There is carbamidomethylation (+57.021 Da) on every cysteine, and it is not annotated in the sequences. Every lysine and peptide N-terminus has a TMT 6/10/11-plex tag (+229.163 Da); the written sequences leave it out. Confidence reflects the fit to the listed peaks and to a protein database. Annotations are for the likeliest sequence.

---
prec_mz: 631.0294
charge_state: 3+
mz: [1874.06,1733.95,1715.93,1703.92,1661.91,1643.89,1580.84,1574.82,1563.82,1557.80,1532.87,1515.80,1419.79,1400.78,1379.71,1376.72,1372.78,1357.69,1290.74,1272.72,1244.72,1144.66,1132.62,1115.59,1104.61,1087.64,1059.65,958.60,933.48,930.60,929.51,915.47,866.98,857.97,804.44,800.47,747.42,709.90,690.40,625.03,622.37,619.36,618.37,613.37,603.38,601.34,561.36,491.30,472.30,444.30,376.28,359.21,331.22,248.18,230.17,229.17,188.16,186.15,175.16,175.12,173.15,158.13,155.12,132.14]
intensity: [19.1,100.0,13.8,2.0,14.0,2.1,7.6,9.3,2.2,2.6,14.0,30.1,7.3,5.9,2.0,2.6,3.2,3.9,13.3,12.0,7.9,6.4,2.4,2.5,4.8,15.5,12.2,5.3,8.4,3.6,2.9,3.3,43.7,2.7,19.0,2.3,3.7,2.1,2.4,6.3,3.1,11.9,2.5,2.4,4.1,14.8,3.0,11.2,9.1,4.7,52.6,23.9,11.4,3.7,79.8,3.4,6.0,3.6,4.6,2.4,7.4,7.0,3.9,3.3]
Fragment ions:
376.28	y1
491.30	y2
619.36	y3
747.42	y4
804.44	y5
933.48	y6
1290.74	y7
1419.79	y8
1532.87	y9
359.21	b1
472.30	b2
601.34	b3
958.60	b4
1087.64	b5
1144.66	b6
1272.72	b7
1400.78	b8
1515.80	b9
915.47	y6-H2O
331.22	a1
444.30	a2
930.60	a4
1059.65	a5
1244.72	a7
1372.78	a8
625.03	prec-H2O³⁺
230.17	whole tag
Peptide: ELEKEGQQDK
Reliability: very strong
Competing matches: -
PTMs: only the fixed ones
Calculated monoisotopic mass: 1890.0667 Da
Error: -0.2 ppm
Bond coverage: 9 of 9
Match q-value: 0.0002
From protein: UPF0337 protein SAV1625 (SAV1625, Q99TM4)
Protein positions: 26-35
Stretches of unproven order: none

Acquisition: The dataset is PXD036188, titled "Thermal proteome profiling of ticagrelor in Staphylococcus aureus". Sample origin: Staphylococcus aureus. Two-dimensional thermal proteome profiling (temperature and ticagrelor concentration) was used to find proteins whose stability or abundance changes when Staphylococcus aureus lysate or live cells are exposed to the antiplatelet drug ticagrelor. This was part of a study of drug combinations in Gram-positive bacteria, where ticagrelor synergised with cationic antibiotics. The sample: tmt mix: ticagrelor doses and temperatures (2D thermal proteome profiling). Cleaved with trypsin. Mass spectrometer used: Q Exactive.